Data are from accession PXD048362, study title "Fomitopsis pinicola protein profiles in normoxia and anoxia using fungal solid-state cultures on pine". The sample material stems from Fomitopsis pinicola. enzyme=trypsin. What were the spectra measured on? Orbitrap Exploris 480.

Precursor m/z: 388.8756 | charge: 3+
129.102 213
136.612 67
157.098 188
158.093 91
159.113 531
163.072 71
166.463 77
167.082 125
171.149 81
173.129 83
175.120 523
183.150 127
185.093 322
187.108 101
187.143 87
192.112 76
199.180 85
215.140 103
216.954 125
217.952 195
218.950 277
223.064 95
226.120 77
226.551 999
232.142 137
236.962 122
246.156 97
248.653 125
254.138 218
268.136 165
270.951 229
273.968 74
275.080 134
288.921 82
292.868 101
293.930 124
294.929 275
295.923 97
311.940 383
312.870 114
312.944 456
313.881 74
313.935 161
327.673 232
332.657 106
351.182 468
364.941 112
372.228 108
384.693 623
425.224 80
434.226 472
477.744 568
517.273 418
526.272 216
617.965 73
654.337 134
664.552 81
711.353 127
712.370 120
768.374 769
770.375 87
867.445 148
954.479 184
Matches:
1) LPSVGGHEGVGR	almost certain, 99%
Elemental formula: C49H81N17O16
Calculated mass: 1163.6047 Da
Error: +0.2 ppm
Bond coverage: 9 of 11
Neutral mass: 1163.605 Da
Residues whose order the peaks leave open: E8-V10
Fragment assignments:
  158.093 y1-NH3
  175.120 y1
  183.150 a2
  232.142 y2
  327.673 y6++
  351.182 y11+++
  384.693 y8++
  425.224 y9-H2O++
  434.226 y9++
  477.744 y10++
  517.273 y5
  526.272 y11++
  654.337 y6
  711.353 y7
  768.374 y8
  867.445 y9
  954.479 y10